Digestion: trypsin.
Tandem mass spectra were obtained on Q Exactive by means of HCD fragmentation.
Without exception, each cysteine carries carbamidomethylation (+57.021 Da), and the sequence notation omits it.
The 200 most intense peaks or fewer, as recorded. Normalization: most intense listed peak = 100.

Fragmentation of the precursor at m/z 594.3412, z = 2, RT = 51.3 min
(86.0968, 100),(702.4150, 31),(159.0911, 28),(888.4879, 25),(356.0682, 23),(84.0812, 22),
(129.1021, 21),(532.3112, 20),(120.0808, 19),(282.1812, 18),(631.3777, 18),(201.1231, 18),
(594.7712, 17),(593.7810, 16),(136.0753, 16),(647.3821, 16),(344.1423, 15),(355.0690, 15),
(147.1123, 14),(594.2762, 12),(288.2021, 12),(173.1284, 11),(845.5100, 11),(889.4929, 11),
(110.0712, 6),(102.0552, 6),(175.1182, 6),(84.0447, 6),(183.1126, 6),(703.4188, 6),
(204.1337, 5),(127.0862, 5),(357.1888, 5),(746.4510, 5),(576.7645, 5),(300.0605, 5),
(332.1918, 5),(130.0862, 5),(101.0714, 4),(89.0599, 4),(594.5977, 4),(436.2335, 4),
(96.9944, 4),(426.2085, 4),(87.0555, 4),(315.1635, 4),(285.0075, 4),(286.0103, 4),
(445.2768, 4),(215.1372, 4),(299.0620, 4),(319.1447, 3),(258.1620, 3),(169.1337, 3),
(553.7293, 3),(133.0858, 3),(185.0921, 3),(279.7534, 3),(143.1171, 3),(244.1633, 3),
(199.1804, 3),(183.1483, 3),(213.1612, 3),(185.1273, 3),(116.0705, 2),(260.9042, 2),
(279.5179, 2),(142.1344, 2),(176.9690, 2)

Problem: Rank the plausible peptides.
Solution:
* LSVWAVSLQGK (0.99)

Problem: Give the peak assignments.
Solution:
84.0447 immonium Q-NH3
84.0812 immonium K-NH3
86.0968 immonium L/I
101.0714 immonium Q
129.1021 y1-H2O
130.0862 y1-NH3
147.1123 y1
159.0911 immonium W
173.1284 a2
183.1126 b2-H2O
201.1231 b2
204.1337 y2
282.1812 b3-H2O
315.1635 y3-NH3
332.1918 y3
357.1888 internal VWA
436.2335 y8-NH3++
445.2768 y4
532.3112 y5
631.3777 y6
702.4150 y7
703.4188 y7 iso1
888.4879 y8
889.4929 y8 iso1

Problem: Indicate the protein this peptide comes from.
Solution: Tectonin beta-propeller repeat-containing protein 1 (Tecpr1, Q80VP0), residues 209 to 219.

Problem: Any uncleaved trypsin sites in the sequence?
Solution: Missed sites: 0.

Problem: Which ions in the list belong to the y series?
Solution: y1, y2, y3, y4, y5, y6, y7 and y8.